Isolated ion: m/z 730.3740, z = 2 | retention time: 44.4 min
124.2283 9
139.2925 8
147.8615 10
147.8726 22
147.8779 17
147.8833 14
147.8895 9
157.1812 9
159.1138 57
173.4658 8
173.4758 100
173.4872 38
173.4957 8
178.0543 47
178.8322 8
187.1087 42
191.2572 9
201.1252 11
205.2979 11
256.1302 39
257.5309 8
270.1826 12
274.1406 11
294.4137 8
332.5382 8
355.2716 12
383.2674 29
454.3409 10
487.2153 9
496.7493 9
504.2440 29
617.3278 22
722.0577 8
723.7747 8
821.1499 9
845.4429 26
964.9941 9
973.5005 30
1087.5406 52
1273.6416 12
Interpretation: SVSVNGADLLNNEK
Confidence: near certain
Lower-ranked matches: n/a
PTMs: none; Molecular formula: C60H102N18O24; Cleavages seen: 7 of 13; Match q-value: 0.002; Organism: Nitratidesulfovibrio vulgaris; Specificity: one end was not made by the enzyme; Order taken from the database: S1-V2, G6-A7, D8-L9, N11-K14
Assignments:
- y4, 504.24
- y5 +L, 617.33
- y7 +DL, 845.44
- y9 +GA, 973.50
- y10 +N, 1087.54
- y12 +SV, 1273.64
- b2 +SV, 187.11
- b3 +S, 274.14
- y4-NH3, 487.22
- b3-H2O, 256.13
- a2, 159.11

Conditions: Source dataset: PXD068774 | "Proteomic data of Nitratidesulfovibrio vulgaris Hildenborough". Origin (species): Nitratidesulfovibrio vulgaris str. Hildenborough. Sample details: strain: Hildenborough DSM 644; material: whole cell pellet; treatment: no sulfamethoxazole; dose: 0 µM; medium: hydrogen, acetate, sulfate; time: day 31, late stationary phase; extract: tryptic digest of crude extract. The proteins had been digested by trypsin. How were the spectra acquired? On Orbitrap Fusion, using HCD.